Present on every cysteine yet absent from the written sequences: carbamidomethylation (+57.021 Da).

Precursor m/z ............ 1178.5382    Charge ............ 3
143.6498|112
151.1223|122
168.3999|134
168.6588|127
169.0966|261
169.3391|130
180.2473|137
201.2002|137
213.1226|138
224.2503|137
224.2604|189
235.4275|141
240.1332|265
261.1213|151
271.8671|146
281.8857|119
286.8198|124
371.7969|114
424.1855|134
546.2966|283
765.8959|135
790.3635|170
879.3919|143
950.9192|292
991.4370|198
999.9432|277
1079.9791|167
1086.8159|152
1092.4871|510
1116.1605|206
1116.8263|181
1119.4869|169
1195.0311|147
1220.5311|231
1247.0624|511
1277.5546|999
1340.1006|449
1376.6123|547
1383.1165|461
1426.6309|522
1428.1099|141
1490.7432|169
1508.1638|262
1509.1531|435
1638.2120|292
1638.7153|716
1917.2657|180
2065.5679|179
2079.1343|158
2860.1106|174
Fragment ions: 169.0966 b2-18; 240.1332 b3-18; 424.1855 PYY internal; 546.2966 y6; 790.3635 y8; 1092.4871 y30^3+; 1116.1605 y31^3+; 1119.4869 y11; 1220.5311 y12; 1277.5546 y13; 1376.6123 y14; 1383.1165 y26^2+; 1426.6309 y27^2+; 1428.1099 b26-17^2+; 1508.1638 y28^2+; 1638.2120 y30^2+; 1638.7153 y30^2+ M+1
First choice: VSAPYYSSWGTLEYHNAMVVGTEEAEDGSAGVR selected as M+1, probability 90%
PTMs: none
Molecular formula: C154H226N40O54S
Matched intensity: 50%
Protein match: Zinc finger CCCH-type with G patch domain-containing protein (ZGPAT, Q8N5A5)
Organism: Homo sapiens
Measured neutral mass: 3532.593 Da (M+1 peak)
Stretches of unproven order: V1-S2, P4-Y5, S8-V19, E23-A25, E26-D27, G28-R33

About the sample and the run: Origin (species): Homo sapiens. The sample: material: cells; strain: 143B.TK- and its rho0 derivative (mixed); method: SILAC labelling, Q Exactive; silac mix: rho0 cells versus parental 143B.TK- cells; fraction: pH 4. Proteins were proteolysed with trypsin. Peptides were fragmented with HCD.